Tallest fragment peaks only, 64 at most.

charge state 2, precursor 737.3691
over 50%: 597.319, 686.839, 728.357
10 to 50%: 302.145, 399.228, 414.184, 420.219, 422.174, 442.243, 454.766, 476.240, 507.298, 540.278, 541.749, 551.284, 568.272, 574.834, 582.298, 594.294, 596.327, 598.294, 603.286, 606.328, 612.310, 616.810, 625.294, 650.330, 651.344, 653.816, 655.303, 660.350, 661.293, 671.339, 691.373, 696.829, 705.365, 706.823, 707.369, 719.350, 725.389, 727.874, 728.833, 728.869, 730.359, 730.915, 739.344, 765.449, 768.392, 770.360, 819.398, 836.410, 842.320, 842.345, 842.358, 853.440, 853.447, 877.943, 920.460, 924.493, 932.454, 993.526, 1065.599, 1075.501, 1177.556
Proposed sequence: TPVTGSYIDYTTR
ID confidence: strong
Next best: nothing close
PTMs: none
Chemical formula: C65H100N16O23
Calculated mass: 1472.7147 Da
Precursor error: +6.1 ppm
Explained intensity: 22%
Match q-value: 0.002
Residues the ladder does not order: P2-T4, G5-Y7, Y10-R13
What each peak is: y4 540.28 | y5 655.30 | y6 768.39 | y9 1075.50 | y12^2 686.84 | b4 399.23 | parent-H2O^2 728.36

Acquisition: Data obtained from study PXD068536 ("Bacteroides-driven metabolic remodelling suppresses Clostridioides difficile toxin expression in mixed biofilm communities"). Sample source (organism): Phocaeicola dorei CL02T00C15. Conditions of this sample: strain: CL02T00C15; medium: SAB+ broth. enzyme=trypsin. Instrument: timsTOF Pro.